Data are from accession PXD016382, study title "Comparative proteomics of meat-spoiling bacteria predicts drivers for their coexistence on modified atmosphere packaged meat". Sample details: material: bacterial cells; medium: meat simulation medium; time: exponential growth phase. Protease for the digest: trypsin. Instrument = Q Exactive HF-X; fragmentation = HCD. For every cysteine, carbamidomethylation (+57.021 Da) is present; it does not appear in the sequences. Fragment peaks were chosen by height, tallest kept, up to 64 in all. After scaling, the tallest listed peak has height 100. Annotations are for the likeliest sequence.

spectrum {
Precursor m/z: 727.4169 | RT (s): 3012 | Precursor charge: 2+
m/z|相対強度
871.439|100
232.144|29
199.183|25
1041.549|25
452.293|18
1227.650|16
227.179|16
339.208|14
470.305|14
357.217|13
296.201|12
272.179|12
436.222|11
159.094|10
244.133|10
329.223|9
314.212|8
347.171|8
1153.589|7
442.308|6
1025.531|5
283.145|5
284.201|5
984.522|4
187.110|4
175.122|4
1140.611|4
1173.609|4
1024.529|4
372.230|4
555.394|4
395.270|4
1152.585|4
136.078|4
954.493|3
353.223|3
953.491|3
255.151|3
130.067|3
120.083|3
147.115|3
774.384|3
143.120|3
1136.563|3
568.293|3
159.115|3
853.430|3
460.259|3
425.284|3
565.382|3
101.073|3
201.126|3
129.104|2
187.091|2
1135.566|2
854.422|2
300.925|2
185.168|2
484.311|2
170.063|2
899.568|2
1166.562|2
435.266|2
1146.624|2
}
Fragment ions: 101.073 (Imm-Q); 159.115 (internal SV-CO); 175.122 (y_1); 187.110 (internal SV); 199.183 (a_2); 201.126 (internal IS); 227.179 (b_2); 232.144 (y_2); 244.133 (internal SVG); 283.145 (internal PGQ); 296.201 (b_3-H2O); 314.212 (b_3); 347.171 (y_3); 357.217 (internal ISVG); 395.270 (b_4-H2O); 436.222 (y_8 2+); 442.308 (a_5); 452.293 (b_5-H2O); 460.259 (y_4); 470.305 (b_5); 565.382 (b_6-H2O); 774.384 (y_7); 853.430 (y_8-H2O); 854.422 (y_8-NH3); 871.439 (y_8); 984.522 (y_9); 1024.529 (y_10-NH3); 1041.549 (y_10); 1140.611 (y_11); 1227.650 (y_12)
Assignment: LISVGIPGQEIN(+0.98)GR, almost certain
Mass error: +17.6 ppm
Matched intensity: 72%
Protein: Putative transcriptional regulator/sugar kinase, ROK familly (BTBSAS_50114, A0A1D2LPF9)
Protein positions: 139-152
Protein's organism: Brochothrix thermosphacta
Measured neutral mass: 1452.819 Da
Order not shown by the fragments: G8-E10